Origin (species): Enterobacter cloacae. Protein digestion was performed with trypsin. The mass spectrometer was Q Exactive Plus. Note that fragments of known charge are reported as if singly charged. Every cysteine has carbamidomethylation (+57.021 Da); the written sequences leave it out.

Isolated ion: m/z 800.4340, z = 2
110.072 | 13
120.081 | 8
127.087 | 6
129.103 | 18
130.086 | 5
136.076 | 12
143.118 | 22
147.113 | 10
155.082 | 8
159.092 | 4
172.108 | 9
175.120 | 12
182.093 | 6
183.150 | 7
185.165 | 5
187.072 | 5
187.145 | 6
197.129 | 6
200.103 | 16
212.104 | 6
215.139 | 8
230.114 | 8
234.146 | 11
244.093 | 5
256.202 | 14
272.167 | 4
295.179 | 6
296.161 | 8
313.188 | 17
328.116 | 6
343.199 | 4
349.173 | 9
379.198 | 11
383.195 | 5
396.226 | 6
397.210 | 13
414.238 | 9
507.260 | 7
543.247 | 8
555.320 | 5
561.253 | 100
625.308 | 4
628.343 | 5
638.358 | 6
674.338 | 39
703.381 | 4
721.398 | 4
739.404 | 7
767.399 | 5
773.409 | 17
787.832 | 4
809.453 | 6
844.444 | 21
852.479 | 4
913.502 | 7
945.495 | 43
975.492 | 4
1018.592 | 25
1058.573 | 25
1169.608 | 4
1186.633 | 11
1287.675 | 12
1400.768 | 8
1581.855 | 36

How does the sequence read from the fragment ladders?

From precursor m/z 800.4340 and charge 2+, the neutral mass comes to 1598.853 Da.

Here is the y series, read from the C-terminus and starting from water plus a proton (19.018):
y1 147.113: +128.095 = K
y2 234.146: +87.033 = S
y3 349.173: +115.027 = D
y5 561.253: +212.080 = a gap, perhaps D + P
y6 674.338: +113.085 = L/I
y7 773.409: +99.071 = V
y8 844.444: +71.035 = A
y9 945.495: +101.051 = T
y10 1058.573: +113.078 = L/I
y11 1186.633: +128.060 = Q
y12 1287.675: +101.042 = T
y13 1400.768: +113.093 = L/I
Interval from the last y ion to the full peptide (MH+): 199.09 = a gap, perhaps A + Q

b ladder (N-terminus first), start = proton (1.007):
b2 200.103: +199.096 = a gap, perhaps A + Q
b3 313.188: +113.085 = L/I
b4 414.238: +101.050 = T

Together the steps give (199.096 Da)LTQLTAVL(212.080 Da)DSK, with each open stretch written as its mass. Read L as L or I.

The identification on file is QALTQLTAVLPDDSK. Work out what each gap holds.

QA accounts for the 199.096 gap (calc. 199.096).
PD accounts for the 212.080 gap (calc. 212.080).
Its calculated mass is 1598.852 Da, and the precursor gives 1598.853.

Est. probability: 99%
Ions assigned: y1-H2O at 129.103; y1-NH3 at 130.086; y1 at 147.113; a2 at 172.108; b2-H2O at 182.093; int LT-CO at 187.145; int LT-H2O at 197.129; b2 at 200.103; int TQ-H2O at 212.104; int LT at 215.139; int TQ at 230.114; y2 at 234.146; b3-H2O at 295.179; b3-NH3 at 296.161; b3 at 313.188; int PDD at 328.116; int LTQ at 343.199; y3 at 349.173; b4-H2O at 396.226; b4-NH3 at 397.210; b4 at 414.238; y5-H2O at 543.247; y5 at 561.253; b6-NH3 at 638.358; y6 at 674.338; b7-NH3 at 739.404; y7 at 773.409; b8-H2O at 809.453; y8 at 844.444; y9 at 945.495; y10 at 1058.573; y11-NH3 at 1169.608; y11 at 1186.633; y12 at 1287.675; y13 at 1400.768